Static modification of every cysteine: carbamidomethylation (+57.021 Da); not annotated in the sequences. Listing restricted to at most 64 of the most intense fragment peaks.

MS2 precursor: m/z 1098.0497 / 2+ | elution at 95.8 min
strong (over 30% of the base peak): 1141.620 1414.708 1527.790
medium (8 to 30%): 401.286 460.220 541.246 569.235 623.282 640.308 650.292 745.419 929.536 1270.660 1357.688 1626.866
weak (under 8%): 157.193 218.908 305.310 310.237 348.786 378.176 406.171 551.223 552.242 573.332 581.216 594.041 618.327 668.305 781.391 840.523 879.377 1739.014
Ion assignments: [(1414.708, "y14"), (1141.620, "y11"), (1527.790, "y15"), (1626.866, "y16"), (1357.688, "y13"), (745.419, "y7"), (1270.660, "y12"), (569.235, "b6"), (929.536, "y9"), (640.308, "a7"), (401.286, "y3"), (650.292, "b7-H2O"), (573.332, "y5"), (551.223, "b6-H2O"), (406.171, "b5"), (781.391, "b8"), (378.176, "a5"), (668.305, "b7")]
Best candidate: GAYGGYVLGSEPDAITAGDIIR, probability 99%
Modified residues: none
Chemical formula: C97H151N25O33
Theoretical neutral mass: 2194.0906 Da
Explained intensity: 84%
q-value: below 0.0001
Organism: Bacillus subtilis
Neutral mass: 2194.085 Da

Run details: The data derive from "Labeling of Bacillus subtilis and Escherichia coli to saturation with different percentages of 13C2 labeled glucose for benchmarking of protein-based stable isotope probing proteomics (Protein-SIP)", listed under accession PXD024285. The study covers Escherichia coli and Bacillus subtilis subsp. subtilis 6051-HGW. The sample: strain: ATCC 6051; material: cells; medium: Bacillus minimal medium with glucose; treatment: glucose-2-13C labeling; dose: 0% 13C2 glucose (natural abundance). The digestion used trypsin. Instrument: Q Exactive Plus; fragmentation: HCD.